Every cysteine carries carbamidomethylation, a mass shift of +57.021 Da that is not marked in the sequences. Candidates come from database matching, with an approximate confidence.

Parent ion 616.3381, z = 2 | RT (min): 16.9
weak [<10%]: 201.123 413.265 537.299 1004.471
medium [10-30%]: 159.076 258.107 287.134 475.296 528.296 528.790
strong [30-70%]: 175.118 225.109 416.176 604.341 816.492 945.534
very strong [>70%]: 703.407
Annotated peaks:
- 703.407: y6
- 816.492: y7
- 945.534: y8
- 175.118: y1
- 604.341: y5
- 416.176: b4
- 528.790: y9-NH3++
- 528.296: y9-H2O++
- 258.107: int. QE
- 287.134: b3
- 475.296: y4
- 159.076: b2
- 537.299: y9++
Suggested sequence: SAQEIVETAKR
ID confidence: almost certain
PTMs: none
Calculated monoisotopic mass: 1230.6568 Da
Share of listed intensity explained: 88%
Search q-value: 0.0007
Order not shown by the fragments: S1-A2, T8-K10

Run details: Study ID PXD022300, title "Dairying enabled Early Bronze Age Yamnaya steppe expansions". Sample details: organism: Homo sapiens; material: dental calculus (ancient). Cleavage enzyme: trypsin. Instrument | Q Exactive HF.